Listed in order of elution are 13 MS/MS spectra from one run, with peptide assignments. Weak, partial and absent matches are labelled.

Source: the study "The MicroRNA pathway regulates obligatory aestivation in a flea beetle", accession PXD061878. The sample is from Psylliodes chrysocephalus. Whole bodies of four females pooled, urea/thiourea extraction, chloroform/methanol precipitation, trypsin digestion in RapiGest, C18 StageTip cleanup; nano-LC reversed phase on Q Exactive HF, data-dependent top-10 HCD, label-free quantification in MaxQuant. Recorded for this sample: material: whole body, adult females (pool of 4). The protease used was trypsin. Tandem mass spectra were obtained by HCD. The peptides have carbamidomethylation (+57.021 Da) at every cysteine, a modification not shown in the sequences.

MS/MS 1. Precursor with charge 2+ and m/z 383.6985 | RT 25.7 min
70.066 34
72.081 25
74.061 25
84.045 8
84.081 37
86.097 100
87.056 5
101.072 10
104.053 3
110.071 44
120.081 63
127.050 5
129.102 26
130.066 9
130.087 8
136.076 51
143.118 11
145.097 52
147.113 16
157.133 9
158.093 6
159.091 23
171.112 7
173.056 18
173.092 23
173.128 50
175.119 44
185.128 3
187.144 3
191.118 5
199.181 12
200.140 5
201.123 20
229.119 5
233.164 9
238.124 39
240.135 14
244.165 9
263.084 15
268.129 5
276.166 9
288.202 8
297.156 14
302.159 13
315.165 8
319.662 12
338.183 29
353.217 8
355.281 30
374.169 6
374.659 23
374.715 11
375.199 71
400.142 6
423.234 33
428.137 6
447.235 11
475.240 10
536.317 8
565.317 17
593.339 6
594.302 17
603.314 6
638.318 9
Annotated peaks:
175.119,y1
536.317,y4
593.339,y5
173.056,b2
158.093,y1-NH3
74.061,immonium T
86.097,immonium L/I
120.081,immonium F
Rank 1: DGGTIFR via the M+1 peak (doubtful)
Neutral mass: 765.382 Da (M+1 peak)

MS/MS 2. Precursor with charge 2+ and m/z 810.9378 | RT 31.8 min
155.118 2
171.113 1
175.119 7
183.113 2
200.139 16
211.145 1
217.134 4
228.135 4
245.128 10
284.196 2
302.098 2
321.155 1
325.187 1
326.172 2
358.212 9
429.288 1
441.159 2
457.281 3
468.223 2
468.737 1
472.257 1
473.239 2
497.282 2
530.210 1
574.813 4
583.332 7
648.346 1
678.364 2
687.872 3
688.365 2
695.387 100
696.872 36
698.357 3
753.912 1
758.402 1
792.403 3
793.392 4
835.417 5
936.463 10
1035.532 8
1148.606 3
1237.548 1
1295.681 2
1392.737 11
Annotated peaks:
175.119,y1
583.332,y5
698.357,y6
835.417,y7
936.463,y8
468.737,y8++
1035.532,y9
1148.606,y10
574.813,y10++
1295.681,y11
648.346,y11++
1392.737,y12
696.872,y12++
228.135,b2
325.187,b3
472.257,b4
687.872,y12-H2O++
688.365,y12-NH3++
200.139,a2
211.145,IP internal
217.134,PF-CO internal
245.128,PF internal
358.212,IPF internal
457.281,PFIV internal
695.387,PFIVTH internal
Rank 1: NIPFIVTHDGHTLR via the M+1 peak (confident)
Backbone bonds with an ion: 9 of 13; From protein: 40S ribosomal protein S4 (PSYICH_LOCUS8895, A0A9P0CVN0); Species: Psylliodes chrysocephalus; Neutral mass: 1619.861 Da (M+1 peak)

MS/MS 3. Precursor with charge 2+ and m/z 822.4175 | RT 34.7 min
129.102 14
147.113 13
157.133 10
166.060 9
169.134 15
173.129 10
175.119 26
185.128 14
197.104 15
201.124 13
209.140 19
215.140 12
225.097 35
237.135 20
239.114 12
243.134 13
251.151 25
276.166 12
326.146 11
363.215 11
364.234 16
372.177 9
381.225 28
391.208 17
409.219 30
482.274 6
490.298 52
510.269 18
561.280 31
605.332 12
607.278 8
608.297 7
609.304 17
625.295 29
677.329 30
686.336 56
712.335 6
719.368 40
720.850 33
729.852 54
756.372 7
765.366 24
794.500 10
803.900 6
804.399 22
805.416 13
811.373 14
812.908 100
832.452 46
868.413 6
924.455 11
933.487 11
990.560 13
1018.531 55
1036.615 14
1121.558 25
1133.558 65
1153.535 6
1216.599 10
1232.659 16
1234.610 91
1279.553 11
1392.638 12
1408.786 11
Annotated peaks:
175.119,y1
276.166,y2
490.298,y4
719.368,y6
832.452,y7
1018.531,y8
1133.558,y9
1234.610,y10
686.336,y11++
729.852,y12++
765.366,y13++
185.128,b2
409.219,b4
510.269,b5
625.295,b6
811.373,b7
924.455,b8
1153.535,b10
1216.599,y10-H2O
677.329,y11-H2O++
720.850,y12-H2O++
756.372,y13-H2O++
391.208,b4-H2O
607.278,b6-H2O
157.133,a2
381.225,a4
482.274,a5
812.908,parent-H2O++
197.104,SH-CO internal
215.140,TI internal
225.097,SH internal
239.114,HT internal
326.146,SHT internal
Rank 1: LASHTDWINDTITR via the M+1 peak (confident)
Backbone bonds with an ion: 11 of 13; From protein: Peptidase S1 domain-containing protein (PSYICH_LOCUS1643, A0A9P0CAT5); Species: Psylliodes chrysocephalus; Neutral mass: 1642.820 Da (M+1 peak)

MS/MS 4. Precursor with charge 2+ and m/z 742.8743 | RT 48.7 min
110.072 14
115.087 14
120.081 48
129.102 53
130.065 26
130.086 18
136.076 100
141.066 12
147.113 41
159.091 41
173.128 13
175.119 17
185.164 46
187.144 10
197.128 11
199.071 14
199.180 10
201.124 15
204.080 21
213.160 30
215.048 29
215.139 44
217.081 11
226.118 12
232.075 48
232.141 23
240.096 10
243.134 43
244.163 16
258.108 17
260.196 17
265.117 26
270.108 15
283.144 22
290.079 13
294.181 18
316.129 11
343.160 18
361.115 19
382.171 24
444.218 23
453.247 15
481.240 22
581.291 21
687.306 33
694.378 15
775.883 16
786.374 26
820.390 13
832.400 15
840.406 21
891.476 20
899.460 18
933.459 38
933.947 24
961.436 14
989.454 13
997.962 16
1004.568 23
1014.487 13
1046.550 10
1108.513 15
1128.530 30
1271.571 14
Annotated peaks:
175.119,y1
232.141,y2
444.218,y4
687.306,y6
786.374,y7
899.460,y8
1014.487,y9
1128.530,y10
243.134,b2
215.139,a2
Rank 1: ELINDLVNEPDGR via the M+1 peak (confident)
Backbone bonds with an ion: 9 of 12; From protein: K Homology domain-containing protein (PSYICH_LOCUS1067, A0A9P0G6X1); Species: Psylliodes chrysocephalus; Neutral mass: 1483.734 Da (M+1 peak)

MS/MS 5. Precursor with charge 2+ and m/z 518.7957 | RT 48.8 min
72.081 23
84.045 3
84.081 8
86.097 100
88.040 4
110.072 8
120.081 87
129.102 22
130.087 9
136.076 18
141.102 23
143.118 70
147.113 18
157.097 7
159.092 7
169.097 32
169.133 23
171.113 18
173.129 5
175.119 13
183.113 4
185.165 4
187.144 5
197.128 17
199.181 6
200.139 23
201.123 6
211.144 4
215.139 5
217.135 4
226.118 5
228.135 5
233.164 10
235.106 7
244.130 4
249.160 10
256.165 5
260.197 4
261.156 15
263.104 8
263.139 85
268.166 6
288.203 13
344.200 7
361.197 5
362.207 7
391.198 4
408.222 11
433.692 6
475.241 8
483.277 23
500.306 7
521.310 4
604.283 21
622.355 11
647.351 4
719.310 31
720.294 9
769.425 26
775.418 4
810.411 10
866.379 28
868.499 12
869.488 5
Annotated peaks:
147.113,y1
261.156,y2
408.222,y3
521.310,y4
622.355,y5
769.425,y6
868.499,y7
483.277,y8++
169.097,b2
268.166,b3
129.102,y1-H2O
130.087,y1-NH3
244.130,y2-NH3
391.198,y3-NH3
141.102,a2
169.133,PV-CO internal
187.144,TI-CO internal
197.128,PV internal
215.139,TI internal
344.200,PVF internal
362.207,FTI internal
72.081,immonium V
84.081,immonium K-NH3
86.097,immonium L/I
120.081,immonium F
Rank 1: APVFTIFNK (confident)
Backbone bonds with an ion: 8 of 8; Neutral mass: 1035.577 Da

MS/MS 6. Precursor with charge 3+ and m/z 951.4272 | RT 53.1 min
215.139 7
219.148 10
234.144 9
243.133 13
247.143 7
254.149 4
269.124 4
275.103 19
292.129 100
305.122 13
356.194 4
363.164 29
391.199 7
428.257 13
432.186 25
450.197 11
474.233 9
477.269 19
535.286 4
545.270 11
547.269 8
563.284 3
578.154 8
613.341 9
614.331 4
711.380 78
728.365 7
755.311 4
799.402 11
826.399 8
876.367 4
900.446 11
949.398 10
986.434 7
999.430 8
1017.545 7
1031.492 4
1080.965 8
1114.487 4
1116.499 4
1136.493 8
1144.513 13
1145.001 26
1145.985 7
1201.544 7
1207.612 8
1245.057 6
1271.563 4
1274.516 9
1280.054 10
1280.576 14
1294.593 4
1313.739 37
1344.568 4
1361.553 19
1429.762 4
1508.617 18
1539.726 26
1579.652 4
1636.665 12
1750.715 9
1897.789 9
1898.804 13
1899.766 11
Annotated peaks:
234.144,y2
477.269,y5
614.331,y6
711.380,y7
356.194,y7++
826.399,y8
986.434,y9
1114.487,y10
1274.516,y11
1361.553,y12
1508.617,y13
1579.652,y14
1636.665,y15
876.367,y16++
1898.804,y17
999.430,y18++
1080.965,y19++
1116.499,y20++
1145.001,y21++
1201.544,y22++
1245.057,y23++
1280.576,y24++
292.129,b2
363.164,b3
450.197,b4
563.284,b5
1136.493,y21-NH3++
1271.563,y24-H2O++
275.103,b2-NH3
432.186,b4-H2O
545.270,b5-H2O
1344.568,b25-NH3++
535.286,a5
219.148,VF-CO internal
247.143,VF internal
391.199,GAYV internal
Rank 1: YQASIGAYVFN[Deamidated]GAFSCQCDPHGSVSK via the M+1 peak (tentative) or YQASIGAYVFNGAFSCQCDPHGSVSK via the M+2 peak (doubtful)
From protein: Laminin subunit beta-1 (PSYICH_LOCUS4601, A0A9P0CS25); Species: Psylliodes chrysocephalus; Neutral mass: 2851.260 Da (M+1 peak)

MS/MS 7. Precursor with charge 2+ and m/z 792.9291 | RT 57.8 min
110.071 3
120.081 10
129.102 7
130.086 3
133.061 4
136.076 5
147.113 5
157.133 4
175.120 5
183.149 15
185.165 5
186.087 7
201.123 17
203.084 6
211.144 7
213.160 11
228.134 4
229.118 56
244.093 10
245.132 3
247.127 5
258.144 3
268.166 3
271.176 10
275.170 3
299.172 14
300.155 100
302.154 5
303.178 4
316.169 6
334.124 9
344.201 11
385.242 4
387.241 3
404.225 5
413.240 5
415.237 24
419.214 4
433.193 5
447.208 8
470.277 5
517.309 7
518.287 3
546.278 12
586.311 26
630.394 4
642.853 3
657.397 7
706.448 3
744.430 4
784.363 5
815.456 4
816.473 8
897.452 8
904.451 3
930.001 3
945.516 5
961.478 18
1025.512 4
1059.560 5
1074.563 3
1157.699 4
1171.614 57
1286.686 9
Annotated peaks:
147.113,y1
275.170,y2
657.397,y6
744.430,y7
904.451,y8
961.478,y9
1074.563,y10
1171.614,y11
586.311,y11++
642.853,y12++
229.118,b2
300.155,b3
413.240,b4
129.102,y1-H2O
130.086,y1-NH3
258.144,y2-NH3
201.123,a2
385.242,a4
183.149,IP-CO internal
211.144,IP internal
268.166,PIG internal
Rank 1: DLAIPIGCSPTAIQK via the M+1 peak (confident)
Backbone bonds with an ion: 10 of 14; From protein: (S)-2-hydroxy-acid oxidase (PSYICH_LOCUS8365, A0A9P0GAG7); Species: Psylliodes chrysocephalus; Neutral mass: 1583.844 Da (M+1 peak)

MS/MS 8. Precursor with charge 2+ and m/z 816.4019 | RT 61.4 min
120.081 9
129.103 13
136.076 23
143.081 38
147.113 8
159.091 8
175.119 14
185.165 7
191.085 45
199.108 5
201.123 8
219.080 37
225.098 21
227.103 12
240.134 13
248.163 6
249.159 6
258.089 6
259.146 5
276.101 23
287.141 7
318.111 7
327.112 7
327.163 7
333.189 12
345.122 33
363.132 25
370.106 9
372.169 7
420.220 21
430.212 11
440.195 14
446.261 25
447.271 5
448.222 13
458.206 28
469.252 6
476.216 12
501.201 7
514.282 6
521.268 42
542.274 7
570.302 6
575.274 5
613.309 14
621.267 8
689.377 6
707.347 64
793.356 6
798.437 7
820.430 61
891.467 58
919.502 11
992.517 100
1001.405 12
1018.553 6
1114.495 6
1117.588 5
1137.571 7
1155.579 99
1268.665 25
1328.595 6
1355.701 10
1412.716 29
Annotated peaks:
175.119,y1
333.189,y3
420.220,y4
521.268,y5
707.347,y6
820.430,y7
891.467,y8
992.517,y9
1155.579,y10
1268.665,y11
1355.701,y12
1412.716,y13
219.080,b2
276.101,b3
363.132,b4
476.216,b5
1137.571,y10-H2O
258.089,b3-H2O
345.122,b4-H2O
458.206,b5-H2O
621.267,b6-H2O
793.356,b8-H2O
191.085,a2
448.222,a5
201.123,SL internal
136.076,immonium Y
159.091,immonium W
Rank 1: SMGSLYTALWTSGTR via the M+1 peak (confident)
Backbone bonds with an ion: 12 of 14; From protein: C-type lectin domain-containing protein (PSYICH_LOCUS6389, A0A9P0CQZ1); Species: Psylliodes chrysocephalus; Neutral mass: 1630.789 Da (M+1 peak)

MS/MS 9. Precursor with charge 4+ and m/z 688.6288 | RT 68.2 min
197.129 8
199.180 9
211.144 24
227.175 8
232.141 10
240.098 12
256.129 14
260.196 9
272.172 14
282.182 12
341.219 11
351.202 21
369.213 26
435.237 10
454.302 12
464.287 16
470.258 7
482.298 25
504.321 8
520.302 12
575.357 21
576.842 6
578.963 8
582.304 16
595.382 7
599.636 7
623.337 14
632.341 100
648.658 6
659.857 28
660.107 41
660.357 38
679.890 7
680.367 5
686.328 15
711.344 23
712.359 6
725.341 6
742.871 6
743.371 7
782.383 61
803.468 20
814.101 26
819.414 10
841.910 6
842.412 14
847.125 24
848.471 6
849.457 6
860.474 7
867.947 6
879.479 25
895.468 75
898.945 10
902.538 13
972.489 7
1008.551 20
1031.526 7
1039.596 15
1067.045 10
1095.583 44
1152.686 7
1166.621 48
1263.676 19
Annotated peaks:
260.196,y2
504.321,y4
575.357,y5
803.468,y7
902.538,y8
1039.596,y9
520.302,y9++
1152.686,y10
576.842,y10++
849.457,y15++
814.101,y21+++
847.125,y22+++
879.479,y23+++
659.857,y23++++
211.144,b2
742.871,b13++
660.107,y23++++ M+1
660.357,y23++++ M+2
743.371,b13++ M+1
Rank 1: IPVFRPNVECTNGIIHVIDAPFLK via the M+2 peak (confident)
Backbone bonds with an ion: 12 of 23; From protein: FAS1 domain-containing protein (PSYICH_LOCUS11310, A0A9P0D619); Species: Psylliodes chrysocephalus; Neutral mass: 2750.486 Da (M+2 peak)

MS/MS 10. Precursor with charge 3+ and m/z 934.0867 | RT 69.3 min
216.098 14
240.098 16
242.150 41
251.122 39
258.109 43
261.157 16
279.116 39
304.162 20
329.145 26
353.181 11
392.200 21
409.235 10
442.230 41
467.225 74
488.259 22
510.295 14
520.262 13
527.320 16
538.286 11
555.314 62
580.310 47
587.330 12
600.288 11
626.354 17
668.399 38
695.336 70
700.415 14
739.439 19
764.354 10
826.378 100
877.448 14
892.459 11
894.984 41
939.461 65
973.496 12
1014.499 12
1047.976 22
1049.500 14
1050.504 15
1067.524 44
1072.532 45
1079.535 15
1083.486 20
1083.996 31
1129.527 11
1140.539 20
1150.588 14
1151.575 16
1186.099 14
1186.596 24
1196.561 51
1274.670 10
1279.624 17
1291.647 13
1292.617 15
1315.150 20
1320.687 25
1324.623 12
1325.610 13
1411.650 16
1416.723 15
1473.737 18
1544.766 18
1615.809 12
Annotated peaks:
304.162,y2
467.225,y3
580.310,y4
695.336,y5
826.378,y6
939.461,y7
1067.524,y8
1196.561,y9
1324.623,y10
1411.650,y11
442.230,b4
555.314,b5
668.399,b6
739.439,b7
538.286,b5-NH3
527.320,a5
216.098,SQ internal
240.098,EQ-H2O internal
242.150,QL internal
258.109,EQ internal
329.145,AEQ internal
Rank 1: LAEQLIACEDDESQEQLMDIYER via the M+2 peak (confident)
Backbone bonds with an ion: 14 of 22; From protein: ATP-binding cassette sub-family F member 2 (PSYICH_LOCUS14820, A0A9P0GHY1); Species: Psylliodes chrysocephalus; Neutral mass: 2799.238 Da (M+2 peak)

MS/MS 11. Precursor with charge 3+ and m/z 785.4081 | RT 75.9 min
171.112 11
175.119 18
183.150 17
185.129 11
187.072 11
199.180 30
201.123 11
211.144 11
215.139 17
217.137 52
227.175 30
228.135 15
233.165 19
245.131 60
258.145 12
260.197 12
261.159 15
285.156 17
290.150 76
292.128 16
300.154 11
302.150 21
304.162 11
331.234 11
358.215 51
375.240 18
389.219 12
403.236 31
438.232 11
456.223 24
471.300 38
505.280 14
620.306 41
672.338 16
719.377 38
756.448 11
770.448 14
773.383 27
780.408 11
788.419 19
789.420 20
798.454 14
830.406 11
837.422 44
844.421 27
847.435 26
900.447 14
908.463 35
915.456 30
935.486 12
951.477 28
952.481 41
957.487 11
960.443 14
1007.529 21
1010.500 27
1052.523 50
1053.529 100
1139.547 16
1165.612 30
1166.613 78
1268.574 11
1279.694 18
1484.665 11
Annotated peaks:
260.197,y2
331.234,y3
620.306,y5
719.377,y6
847.435,y7
1010.500,y8
1139.547,y9
1268.574,y10
245.131,b2
358.215,b3
471.300,b4
770.448,b7
830.406,y7-NH3
217.137,a2
300.154,LGE internal
Rank 1: MIILLGEVGGTEEYQVCEALK via the M+2 peak (fairly confident)
Backbone bonds with an ion: 12 of 20; From protein: ATP-citrate synthase (PSYICH_LOCUS3022, A0A9P0CK62); Species: Psylliodes chrysocephalus; Neutral mass: 2353.202 Da (M+2 peak)

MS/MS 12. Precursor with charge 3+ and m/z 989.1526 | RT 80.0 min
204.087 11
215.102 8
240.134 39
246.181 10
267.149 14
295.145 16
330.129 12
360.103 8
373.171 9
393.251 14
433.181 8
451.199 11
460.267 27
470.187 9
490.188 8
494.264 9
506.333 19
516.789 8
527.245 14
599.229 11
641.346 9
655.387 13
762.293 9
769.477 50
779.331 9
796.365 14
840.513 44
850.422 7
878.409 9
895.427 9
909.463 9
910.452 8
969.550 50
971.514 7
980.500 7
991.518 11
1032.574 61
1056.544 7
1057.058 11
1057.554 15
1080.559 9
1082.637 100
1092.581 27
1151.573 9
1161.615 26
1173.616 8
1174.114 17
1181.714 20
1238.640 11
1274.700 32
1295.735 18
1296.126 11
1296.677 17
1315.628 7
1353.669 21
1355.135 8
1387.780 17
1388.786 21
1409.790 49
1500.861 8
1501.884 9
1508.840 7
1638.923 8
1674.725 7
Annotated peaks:
246.181,y2
393.251,y3
506.333,y4
1032.574,y9
516.789,y9++
1161.615,y10
1274.700,y11
1387.780,y12
1500.861,y13
1056.544,y18++
1173.616,y20++
373.171,b4
240.134,b3-H2O
470.187,b5-H2O
599.229,b6-H2O
762.293,b7-H2O
779.331,b14-H2O++
330.129,VDD internal
360.103,DDE internal
527.245,PSNLD internal
1174.114,y20++ M+1
1388.786,y12 M+1
Rank 1: GTVDDEYAMVDEHLILEPSNLDLFVK via the M+3 peak (fairly confident)
Backbone bonds with an ion: 11 of 25; From protein: Vacuolar protein sorting-associated protein (PSYICH_LOCUS2073, A0A9P0CGT8); Species: Psylliodes chrysocephalus; Neutral mass: 2964.436 Da (M+3 peak)

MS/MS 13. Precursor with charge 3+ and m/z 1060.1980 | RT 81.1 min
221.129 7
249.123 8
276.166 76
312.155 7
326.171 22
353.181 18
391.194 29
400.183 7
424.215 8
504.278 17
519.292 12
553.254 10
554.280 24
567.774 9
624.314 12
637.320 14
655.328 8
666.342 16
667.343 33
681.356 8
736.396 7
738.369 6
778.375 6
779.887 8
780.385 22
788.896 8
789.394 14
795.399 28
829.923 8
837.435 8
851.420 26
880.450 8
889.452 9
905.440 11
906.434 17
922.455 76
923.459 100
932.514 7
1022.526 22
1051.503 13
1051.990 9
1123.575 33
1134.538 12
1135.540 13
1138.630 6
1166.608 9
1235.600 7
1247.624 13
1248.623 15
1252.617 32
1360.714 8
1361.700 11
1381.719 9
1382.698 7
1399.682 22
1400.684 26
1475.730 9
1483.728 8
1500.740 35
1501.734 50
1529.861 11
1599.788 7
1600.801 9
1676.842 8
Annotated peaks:
637.320,y10++
1475.730,y12
788.896,y13++
504.278,b4
667.343,b5
738.369,b6
779.887,y13-H2O++
780.385,y13-NH3++
789.394,y13++ M+1
Rank 1: VEKFYAFWGQDLDTTTTPLECGRVWR via the M+3 peak (tentative)
Neutral mass: 3177.572 Da (M+3 peak)